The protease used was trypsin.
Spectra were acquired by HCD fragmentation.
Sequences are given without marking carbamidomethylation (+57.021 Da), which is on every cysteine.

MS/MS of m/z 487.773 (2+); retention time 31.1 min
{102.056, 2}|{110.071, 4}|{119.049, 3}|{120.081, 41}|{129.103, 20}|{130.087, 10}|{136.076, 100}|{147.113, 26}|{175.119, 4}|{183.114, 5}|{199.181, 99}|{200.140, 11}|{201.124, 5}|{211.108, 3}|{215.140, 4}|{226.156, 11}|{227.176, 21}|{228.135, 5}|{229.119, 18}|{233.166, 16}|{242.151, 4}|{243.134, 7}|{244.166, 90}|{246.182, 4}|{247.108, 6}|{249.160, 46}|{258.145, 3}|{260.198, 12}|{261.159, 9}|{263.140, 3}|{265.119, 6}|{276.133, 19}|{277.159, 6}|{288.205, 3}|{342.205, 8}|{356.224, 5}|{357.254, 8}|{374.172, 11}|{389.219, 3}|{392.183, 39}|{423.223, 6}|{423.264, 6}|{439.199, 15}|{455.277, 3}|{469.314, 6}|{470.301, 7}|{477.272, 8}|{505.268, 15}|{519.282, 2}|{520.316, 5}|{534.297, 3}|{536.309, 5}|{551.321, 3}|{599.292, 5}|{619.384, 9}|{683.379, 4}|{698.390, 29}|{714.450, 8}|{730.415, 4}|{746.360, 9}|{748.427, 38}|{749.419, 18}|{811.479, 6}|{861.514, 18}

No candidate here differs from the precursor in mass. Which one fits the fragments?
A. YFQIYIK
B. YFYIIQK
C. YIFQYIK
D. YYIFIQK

The peptide is YIFQYIK (C).

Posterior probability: 0.99
Fragment assignments:
147.11	y1
260.20	y2
423.26	y3
551.32	y4
698.39	y5
811.48	y6
277.16	b2
129.10	y1-H2O
130.09	y1-NH3
534.30	y4-NH3
249.16	a2
389.22	internal IFQ
439.20	internal FQY
120.08	immonium F
136.08	immonium Y
Likely interfering peptide: IIEVYIPK/2 at m/z 487.80, with b2 227.18, y2 244.17, y3 357.25, y4 520.32, y5 619.38, y6 748.43, y7 861.51